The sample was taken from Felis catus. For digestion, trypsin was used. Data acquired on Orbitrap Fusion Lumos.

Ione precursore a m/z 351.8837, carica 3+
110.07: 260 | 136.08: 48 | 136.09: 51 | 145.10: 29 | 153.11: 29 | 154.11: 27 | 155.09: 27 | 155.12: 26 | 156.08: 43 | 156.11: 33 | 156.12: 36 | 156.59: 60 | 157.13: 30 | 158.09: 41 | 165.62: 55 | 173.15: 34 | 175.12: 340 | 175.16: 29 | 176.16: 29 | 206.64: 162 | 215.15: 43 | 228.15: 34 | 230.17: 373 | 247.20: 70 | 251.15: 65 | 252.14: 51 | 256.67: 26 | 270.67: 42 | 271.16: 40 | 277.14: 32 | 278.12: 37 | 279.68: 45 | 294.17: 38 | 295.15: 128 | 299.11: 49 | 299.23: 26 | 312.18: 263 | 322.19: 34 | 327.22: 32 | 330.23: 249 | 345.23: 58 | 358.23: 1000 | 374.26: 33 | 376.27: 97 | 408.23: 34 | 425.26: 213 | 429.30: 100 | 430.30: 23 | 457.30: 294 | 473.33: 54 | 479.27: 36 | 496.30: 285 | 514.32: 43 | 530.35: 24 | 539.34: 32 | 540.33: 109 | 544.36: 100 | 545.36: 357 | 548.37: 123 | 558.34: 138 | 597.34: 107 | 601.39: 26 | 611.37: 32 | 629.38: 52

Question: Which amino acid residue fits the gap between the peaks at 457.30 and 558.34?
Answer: A gap of 101.04 fits threonine (T), residue mass 101.05.

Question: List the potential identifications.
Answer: [TMT6plex]-QVTALHR
Match confidence: near certain, 98%

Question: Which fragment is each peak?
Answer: 175.12 [y1], 312.18 [y2], 156.59 [y2²⁺], 425.26 [y3], 496.30 [y4], 597.34 [y5], 358.23 [b1], 457.30 [b2], 558.34 [b3], 629.38 [b4], 158.09 [y1-NH3], 294.17 [y2-H2O], 295.15 [y2-NH3], 408.23 [y3-NH3], 479.27 [y4-NH3], 540.33 [b3-H2O], 611.37 [b4-H2O], 330.23 [a1], 429.30 [a2], 530.35 [a3], 601.39 [a4], 251.15 [internal-LH], 322.19 [internal-ALH], 110.07 [imm. H], 230.17 [intact tag]

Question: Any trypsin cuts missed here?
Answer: None present.

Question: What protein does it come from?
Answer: CN hydrolase domain-containing protein (UPB1, A0ABI8A9B9), residues 92 to 98.

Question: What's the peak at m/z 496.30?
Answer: Identity of m/z 496.30: y4 - the last 4 residues (ALHR), charge 1+.